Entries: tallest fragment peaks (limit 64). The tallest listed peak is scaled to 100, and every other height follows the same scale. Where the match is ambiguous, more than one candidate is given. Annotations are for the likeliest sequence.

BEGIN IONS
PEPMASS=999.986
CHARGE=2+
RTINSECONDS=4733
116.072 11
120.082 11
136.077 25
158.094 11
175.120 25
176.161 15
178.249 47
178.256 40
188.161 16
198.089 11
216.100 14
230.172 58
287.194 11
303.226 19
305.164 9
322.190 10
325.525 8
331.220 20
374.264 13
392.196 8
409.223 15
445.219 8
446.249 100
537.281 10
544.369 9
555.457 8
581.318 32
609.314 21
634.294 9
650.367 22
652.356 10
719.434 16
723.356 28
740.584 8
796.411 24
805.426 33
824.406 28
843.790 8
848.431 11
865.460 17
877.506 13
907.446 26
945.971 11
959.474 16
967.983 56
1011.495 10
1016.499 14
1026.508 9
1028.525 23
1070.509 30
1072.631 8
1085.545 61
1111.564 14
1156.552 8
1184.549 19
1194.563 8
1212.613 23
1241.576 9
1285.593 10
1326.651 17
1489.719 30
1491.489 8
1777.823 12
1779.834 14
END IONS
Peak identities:
m/z 120.082: immonium F
m/z 136.077: immonium Y
m/z 158.094: y1-NH3
m/z 175.120: y1
m/z 230.172: tag ion
m/z 303.226: a1
m/z 305.164: y2-NH3
m/z 322.190: y2
m/z 331.220: b1
m/z 392.196: y3-NH3
m/z 409.223: y3
m/z 446.249: b2
m/z 537.281: y4
m/z 581.318: a3
m/z 609.314: b3
m/z 650.367: y5
m/z 723.356: b4
m/z 796.411: a5
m/z 824.406: b5
m/z 848.431: y7-NH3
m/z 865.460: y7
m/z 907.446: b6-CH4SO
m/z 967.983: prec-CH4SO++
m/z 1011.495: y8-NH3
m/z 1028.525: y8
m/z 1070.509: b7-CH4SO
m/z 1111.564: y9-CH4SO
m/z 1184.549: b8-CH4SO
m/z 1212.613: y10-CH4SO
m/z 1285.593: b9-CH4SO
m/z 1326.651: y11-CH4SO
m/z 1489.719: y12-CH4SO
Candidates: {"[TMT6plex]-TDYNTM[Oxidation]YNTIQSFR": "confident"}
Formula: C84[13C]4H132N21[15N]O29S; Calculated monoisotopic mass: 1997.9356 Da; Taxon: Desulfitobacterium hafniense; Neutral mass: 1997.957 Da; Order not shown by the fragments: N8-T9

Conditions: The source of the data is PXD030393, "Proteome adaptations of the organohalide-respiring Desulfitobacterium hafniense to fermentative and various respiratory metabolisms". Taxon: Desulfitobacterium hafniense DCB-2. Experimental condition: strain: DCB-2; material: cells; extract: OFF-Gel peptide fraction; fraction: 06. The enzyme used for digestion was trypsin. Mass spectrometer Orbitrap Fusion Lumos, fragmentation HCD.